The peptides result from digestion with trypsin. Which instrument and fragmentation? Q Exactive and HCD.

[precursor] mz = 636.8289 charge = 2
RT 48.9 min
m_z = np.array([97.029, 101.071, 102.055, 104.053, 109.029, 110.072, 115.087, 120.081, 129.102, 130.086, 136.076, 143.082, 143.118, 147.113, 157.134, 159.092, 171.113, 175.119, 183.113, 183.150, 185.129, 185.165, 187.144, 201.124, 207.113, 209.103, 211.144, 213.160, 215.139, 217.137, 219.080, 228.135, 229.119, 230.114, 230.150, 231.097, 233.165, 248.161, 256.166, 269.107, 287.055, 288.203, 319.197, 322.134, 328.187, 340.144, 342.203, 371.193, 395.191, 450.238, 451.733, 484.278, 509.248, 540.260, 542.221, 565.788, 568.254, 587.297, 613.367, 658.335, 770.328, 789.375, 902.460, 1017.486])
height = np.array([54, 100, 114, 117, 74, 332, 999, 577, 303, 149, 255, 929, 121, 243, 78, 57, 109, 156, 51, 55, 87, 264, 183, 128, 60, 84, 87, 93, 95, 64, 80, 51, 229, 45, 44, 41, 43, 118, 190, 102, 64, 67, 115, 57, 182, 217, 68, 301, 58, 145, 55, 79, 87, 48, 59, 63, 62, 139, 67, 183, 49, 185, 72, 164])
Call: [Carbamyl]-VIDLMAHMATK
Chance of being right: 85%
Chemical formula: C54H93N15O16S2 | Theoretical neutral mass: 1271.6366 Da | Error: +5.2 ppm | Backbone bonds with an ion: 10 of 10 | Stretches of unproven order: none
Peak assignments: 104.053 is immonium M; 110.072 is immonium H; 115.087 is a1; 129.102 is y1-H2O; 130.086 is y1-NH3; 143.082 is b1; 147.113 is y1; 201.124 is internal ID-CO; 209.103 is internal AH; 229.119 is internal ID; 230.150 is y2-H2O; 248.161 is y2; 256.166 is b2; 269.107 is internal HM; 319.197 is y3; 340.144 is internal MAH; 342.203 is internal IDL; 371.193 is b3; 395.191 is y7++; 450.238 is y4; 451.733 is y8++; 484.278 is b4; 509.248 is y9++; 565.788 is y10++; 587.297 is y5; 658.335 is y6; 789.375 is y7; 902.460 is y8; 1017.486 is y9